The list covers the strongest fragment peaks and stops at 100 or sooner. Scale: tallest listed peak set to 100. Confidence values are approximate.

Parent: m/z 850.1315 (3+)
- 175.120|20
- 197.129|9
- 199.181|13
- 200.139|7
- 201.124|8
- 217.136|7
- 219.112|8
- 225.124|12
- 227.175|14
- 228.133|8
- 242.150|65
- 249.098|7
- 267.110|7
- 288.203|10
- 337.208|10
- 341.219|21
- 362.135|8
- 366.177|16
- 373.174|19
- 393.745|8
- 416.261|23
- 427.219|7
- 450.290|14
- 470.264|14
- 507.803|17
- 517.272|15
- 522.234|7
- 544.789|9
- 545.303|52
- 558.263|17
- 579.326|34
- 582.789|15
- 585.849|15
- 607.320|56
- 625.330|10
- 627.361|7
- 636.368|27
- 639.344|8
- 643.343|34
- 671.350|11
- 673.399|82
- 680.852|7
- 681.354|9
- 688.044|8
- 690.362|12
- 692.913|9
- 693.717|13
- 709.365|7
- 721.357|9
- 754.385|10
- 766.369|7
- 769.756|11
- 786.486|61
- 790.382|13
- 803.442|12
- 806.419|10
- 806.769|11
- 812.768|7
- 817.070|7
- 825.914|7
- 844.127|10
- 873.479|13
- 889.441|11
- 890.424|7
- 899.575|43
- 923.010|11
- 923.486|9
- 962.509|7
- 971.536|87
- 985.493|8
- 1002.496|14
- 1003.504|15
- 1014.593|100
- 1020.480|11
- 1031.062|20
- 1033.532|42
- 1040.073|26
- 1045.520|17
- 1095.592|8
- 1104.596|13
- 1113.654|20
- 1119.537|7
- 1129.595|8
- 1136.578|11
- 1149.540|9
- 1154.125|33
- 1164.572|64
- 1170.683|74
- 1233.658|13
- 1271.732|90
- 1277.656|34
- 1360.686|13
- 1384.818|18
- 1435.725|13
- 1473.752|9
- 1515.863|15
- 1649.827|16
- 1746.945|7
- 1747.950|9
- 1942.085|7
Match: IQVEHPVTEMITGVDLIKEQLR
Reliability: 99%
Formula: C112H190N30O35S
Matched intensity: 81%
Backbone bonds with an ion: 19 of 21
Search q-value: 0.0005
Precursor neutral mass: 2547.373 Da
What each peak is: y(1) = 175.12; internal PV = 197.13; internal LI-CO = 199.18; internal QV-CO = 200.14; internal VT = 201.12; b(2)-NH3 = 225.12; internal LI = 227.18; internal QV = 228.13; b(2) = 242.15; internal EH-H2O = 249.10; internal EH = 267.11; y(2) = 288.20; y(5)++ = 337.21; b(3) = 341.22; internal TEM = 362.14; internal VEH = 366.18; internal TGVD = 373.17; y(6)++ = 393.75; y(3) = 416.26; internal PVTE = 427.22; y(7)++ = 450.29; b(4) = 470.26; y(8)++ = 507.80; b(9)++ = 517.27; y(4) = 545.30; internal PVTEM = 558.26; a(5) = 579.33; b(10)++ = 582.79; y(10)++ = 585.85; b(5) = 607.32; y(11)-H2O++ = 627.36; y(11)++ = 636.37; y(5) = 673.40; b(12)-H2O++ = 680.85; b(12)-NH3++ = 681.35; y(12)++ = 692.91; b(13)-H2O++ = 709.37; y(20)+++ = 769.76; y(6) = 786.49; b(7) = 803.44; precursor-H2O+++ = 844.13; y(15)++ = 873.48; y(7) = 899.58; y(16)++ = 923.01; y(17)++ = 971.54; y(8) = 1014.59; y(18)-H2O++ = 1031.06; b(9) = 1033.53; y(18)++ = 1040.07; y(19)-H2O++ = 1095.59; y(19)++ = 1104.60; y(9) = 1113.65; a(10) = 1136.58; y(20)++ = 1154.13; b(10) = 1164.57; y(10) = 1170.68; y(11) = 1271.73; b(11) = 1277.66; b(12)-H2O = 1360.69; y(12) = 1384.82; b(13) = 1435.73; y(13) = 1515.86; b(15) = 1649.83; y(17) = 1942.09

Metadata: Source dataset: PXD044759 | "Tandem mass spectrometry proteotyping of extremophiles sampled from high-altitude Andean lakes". The sample: organism: unclassified Chromatiaceae bacterium; strain: isolate SS13; material: cells. Digested with trypsin. Recorded on Q Exactive HF.